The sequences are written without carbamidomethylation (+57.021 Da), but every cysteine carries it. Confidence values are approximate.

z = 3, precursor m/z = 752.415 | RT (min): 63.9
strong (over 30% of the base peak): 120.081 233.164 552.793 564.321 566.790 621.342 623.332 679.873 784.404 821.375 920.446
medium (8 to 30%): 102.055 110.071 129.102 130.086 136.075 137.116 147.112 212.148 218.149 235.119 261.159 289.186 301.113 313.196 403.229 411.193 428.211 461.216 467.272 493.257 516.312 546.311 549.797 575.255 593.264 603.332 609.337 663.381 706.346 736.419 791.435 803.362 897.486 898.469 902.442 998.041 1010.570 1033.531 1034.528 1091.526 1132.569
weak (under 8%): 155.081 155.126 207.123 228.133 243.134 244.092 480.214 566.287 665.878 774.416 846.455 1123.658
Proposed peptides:
  FINEDR(+10)LPHLLLYGPPGTGK(+8): very high
Modifications: a heavy SILAC label on R6 and a heavy SILAC label on K20 | Share of listed intensity explained: 60% | Bonds covered: 12 of 19 | Taxon: Homo sapiens | Observed mass: 2254.223 Da | Residues the ladder does not order: F1-I2, N3-L7, P8-H9, P16-G17
Assigned peaks: b9^2 (566.790), imm(F) (120.081), b10^2 (623.332), y6 (564.321), a2 (233.164), y7 (621.342), y8 (784.404), b11^2 (679.873), b7 (898.469), y9 (897.486), y10 (1010.570), imm(H) (110.071), y5 (467.272), b9 (1132.569), y2 (212.148), imm(E) (102.055), y18^2 (998.041), imm(Y) (136.075), y6-H2O (546.311), y1-H2O (137.116), b2 (261.159), b12^2 (736.419), y3 (313.196), y7-H2O (603.332), internal PH (235.119), y11 (1123.658), internal GP (155.081), internal PH-CO (207.123), internal IN (228.133), b14^2 (846.455), internal NE (244.092), y1 (155.126)

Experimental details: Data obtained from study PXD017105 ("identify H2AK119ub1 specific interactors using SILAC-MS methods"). The material is from Homo sapiens. Recorded for this sample: strain: HEK293T; material: nuclear extract pull-down; extract: mononucleosome pull-down, in-gel digest; bait: H2AK119ub1 mononucleosome and unmodified H2A mononucleosome mixed. The protein sample was treated with trypsin for digestion. Instrument used: Q Exactive. Fragmentation used: HCD.